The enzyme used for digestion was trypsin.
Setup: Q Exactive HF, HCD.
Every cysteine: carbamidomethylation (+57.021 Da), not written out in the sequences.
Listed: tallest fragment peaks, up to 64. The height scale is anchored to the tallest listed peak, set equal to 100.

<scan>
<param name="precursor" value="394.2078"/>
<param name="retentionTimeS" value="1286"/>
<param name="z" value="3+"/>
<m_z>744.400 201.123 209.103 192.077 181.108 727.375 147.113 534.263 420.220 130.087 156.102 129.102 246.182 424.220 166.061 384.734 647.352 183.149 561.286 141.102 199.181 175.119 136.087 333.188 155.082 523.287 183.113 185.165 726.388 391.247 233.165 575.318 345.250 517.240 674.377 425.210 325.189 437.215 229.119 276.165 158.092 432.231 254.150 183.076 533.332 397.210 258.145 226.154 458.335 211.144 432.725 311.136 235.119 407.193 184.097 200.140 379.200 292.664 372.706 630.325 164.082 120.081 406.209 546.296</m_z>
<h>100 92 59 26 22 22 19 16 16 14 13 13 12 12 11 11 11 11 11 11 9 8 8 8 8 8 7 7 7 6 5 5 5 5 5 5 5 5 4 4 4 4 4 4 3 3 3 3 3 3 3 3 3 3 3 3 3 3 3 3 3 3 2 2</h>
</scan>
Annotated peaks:
y1-NH3	158.092
y1	175.119
internal-AH-CO	181.108
internal-PI-CO	183.149
a2	201.123
internal-AH	209.103
internal-PI	211.144
b2	229.119
internal-HP	235.119
y2	276.165
internal-PIN	325.189
y3	333.188
y7²⁺	372.706
y4	420.220
y8-H2O²⁺	432.231
y8-NH3²⁺	432.725
b4	437.215
y5-NH3	517.240
b5	534.263
y6-NH3	630.325
b6	647.352
y7-H2O	726.388
y7-NH3	727.375
y7	744.400
Candidate: DIAHPINSGTR
Conf.: 99%
Formula: C49H81N17O17
Intensity explained: 60%
Backbone bonds with an ion: 8 of 10
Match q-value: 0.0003
Neutral mass: 1179.602 Da
Order taken from the database: D1-I2, A3-H4